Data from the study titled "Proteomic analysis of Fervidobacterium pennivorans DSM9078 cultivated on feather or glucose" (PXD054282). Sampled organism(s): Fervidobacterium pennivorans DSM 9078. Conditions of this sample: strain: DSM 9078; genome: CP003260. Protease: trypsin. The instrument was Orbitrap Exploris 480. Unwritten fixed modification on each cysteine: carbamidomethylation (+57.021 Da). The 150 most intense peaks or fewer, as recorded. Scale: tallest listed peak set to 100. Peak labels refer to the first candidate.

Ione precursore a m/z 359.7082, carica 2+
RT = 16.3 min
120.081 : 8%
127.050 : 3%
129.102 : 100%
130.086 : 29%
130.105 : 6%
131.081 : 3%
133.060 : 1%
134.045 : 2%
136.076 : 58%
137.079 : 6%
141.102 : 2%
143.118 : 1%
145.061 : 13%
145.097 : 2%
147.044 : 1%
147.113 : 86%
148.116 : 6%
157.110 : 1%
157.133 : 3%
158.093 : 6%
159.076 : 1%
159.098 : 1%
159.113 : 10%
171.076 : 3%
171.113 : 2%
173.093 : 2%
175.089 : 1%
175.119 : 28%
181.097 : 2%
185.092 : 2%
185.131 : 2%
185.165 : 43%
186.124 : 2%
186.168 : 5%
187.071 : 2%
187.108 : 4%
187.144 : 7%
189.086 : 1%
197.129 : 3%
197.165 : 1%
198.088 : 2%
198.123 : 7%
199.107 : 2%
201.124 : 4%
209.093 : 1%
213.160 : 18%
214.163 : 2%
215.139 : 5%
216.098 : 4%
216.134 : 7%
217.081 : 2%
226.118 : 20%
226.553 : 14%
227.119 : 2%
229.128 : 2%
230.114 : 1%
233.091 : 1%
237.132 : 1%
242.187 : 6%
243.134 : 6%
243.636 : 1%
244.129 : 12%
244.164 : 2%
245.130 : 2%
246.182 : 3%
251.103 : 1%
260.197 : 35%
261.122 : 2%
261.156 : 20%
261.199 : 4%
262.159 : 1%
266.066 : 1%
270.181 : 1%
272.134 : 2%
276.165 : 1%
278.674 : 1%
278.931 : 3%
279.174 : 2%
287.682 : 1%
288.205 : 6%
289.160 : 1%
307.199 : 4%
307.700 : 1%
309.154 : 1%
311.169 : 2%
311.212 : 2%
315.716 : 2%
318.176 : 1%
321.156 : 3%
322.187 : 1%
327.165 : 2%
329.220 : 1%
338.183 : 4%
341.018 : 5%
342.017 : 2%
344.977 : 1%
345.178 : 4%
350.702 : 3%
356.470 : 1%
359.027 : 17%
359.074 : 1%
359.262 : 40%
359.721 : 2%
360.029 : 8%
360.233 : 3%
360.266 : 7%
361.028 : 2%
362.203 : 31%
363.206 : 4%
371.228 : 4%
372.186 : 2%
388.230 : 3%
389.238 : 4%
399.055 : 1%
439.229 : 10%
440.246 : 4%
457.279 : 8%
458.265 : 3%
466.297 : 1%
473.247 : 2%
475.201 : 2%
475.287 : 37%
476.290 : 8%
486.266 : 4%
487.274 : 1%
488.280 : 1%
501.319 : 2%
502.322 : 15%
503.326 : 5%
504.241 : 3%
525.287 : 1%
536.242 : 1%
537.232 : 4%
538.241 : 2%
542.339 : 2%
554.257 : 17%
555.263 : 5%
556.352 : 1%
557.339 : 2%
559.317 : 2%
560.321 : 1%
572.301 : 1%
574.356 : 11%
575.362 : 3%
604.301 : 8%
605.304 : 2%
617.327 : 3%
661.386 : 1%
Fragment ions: b2-H2O 127.05 | y1-H2O 129.10 | y1-NH3 130.09 | y1-H2O M+1 130.11 | b2 145.06 | y1 147.11 | y1 M+1 148.12 | a3 216.13 | b3-H2O 226.12 | b3-H2O M+1 227.12 | b3 244.13 | b3 M+1 245.13 | y2 261.16 | y2 M+1 262.16 | y5-H2O++ 278.67 | y5++ 287.68 | y3-NH3 345.18 | precursor-H2O++ 350.70 | y3 362.20 | y3 M+1 363.21 | b5-H2O 440.25 | y4-H2O 457.28 | b5 458.27 | y4 475.29 | y4 M+1 476.29 | b6 572.30 | y5 574.36 | y5 M+1 575.36 | y6 661.39
ID: GSVLTNK [99%]
Calculated mass: 717.4021 Da
Error: -0.4 ppm
Matched intensity: 42%
Bonds covered: 6 of 6
Protein: Serine hydroxymethyltransferase (glyA, H9UAC1)
Organism: Fervidobacterium pennivorans
Precursor neutral mass: 717.402 Da
Termini: one end was not made by the enzyme